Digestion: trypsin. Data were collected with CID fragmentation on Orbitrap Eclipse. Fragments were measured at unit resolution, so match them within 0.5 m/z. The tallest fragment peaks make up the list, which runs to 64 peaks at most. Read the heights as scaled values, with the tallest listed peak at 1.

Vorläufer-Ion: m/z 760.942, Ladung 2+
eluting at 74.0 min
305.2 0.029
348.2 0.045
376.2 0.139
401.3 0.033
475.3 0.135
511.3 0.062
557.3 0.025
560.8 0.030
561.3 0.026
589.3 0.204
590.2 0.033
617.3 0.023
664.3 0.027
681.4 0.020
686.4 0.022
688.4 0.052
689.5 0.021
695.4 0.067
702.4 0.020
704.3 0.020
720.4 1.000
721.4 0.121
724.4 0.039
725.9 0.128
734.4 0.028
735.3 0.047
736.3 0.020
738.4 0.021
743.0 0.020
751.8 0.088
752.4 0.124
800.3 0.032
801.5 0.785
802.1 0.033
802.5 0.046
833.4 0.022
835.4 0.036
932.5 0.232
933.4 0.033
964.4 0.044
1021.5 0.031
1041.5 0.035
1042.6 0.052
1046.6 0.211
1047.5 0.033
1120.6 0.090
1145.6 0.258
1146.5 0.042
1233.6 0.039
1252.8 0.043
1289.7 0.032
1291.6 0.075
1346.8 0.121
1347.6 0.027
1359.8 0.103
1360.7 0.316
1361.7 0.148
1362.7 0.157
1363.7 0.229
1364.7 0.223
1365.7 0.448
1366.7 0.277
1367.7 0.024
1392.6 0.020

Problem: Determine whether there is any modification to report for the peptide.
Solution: Yes, the peptide carries a TMTpro tag on the N-terminus.

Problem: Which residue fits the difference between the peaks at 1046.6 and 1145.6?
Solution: Taking the difference yields 99.0, in agreement with valine (V), residue mass 99.1.

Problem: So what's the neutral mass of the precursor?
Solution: The value is 1519.869 Da, the product of (m/z − 1.00728) and 2.

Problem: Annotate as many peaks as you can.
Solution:
mz,ion
401.3,y3+
557.3,y5+
720.4,y6+
835.4,y7+
932.5,y8+
1046.6,y9+
1145.6,y10+
376.2,b1+
475.3,b2+
589.3,b3+
686.4,b4+
801.5,b5+
964.4,b6+
1021.5,b7+
1120.6,b8+
1233.6,b9+
1346.8,b10+
702.4,y6-H2O+
348.2,a1+
561.3,a3+
751.8,precursor-H2O++
590.2,b3+ isotope
721.4,y6+ isotope
933.4,y8+ isotope
1047.5,y9+ isotope
1146.5,y10+ isotope
1347.6,b10+ isotope

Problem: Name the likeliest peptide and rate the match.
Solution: (tmtpro)-AVNPDYGVLLR (0.99)

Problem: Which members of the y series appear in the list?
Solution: y3, y5, y6, y7, y8, y9 and y10.

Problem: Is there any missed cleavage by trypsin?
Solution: No missed sites.

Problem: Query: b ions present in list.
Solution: b1, b2, b3, b4, b5, b6, b7, b8, b9 and b10.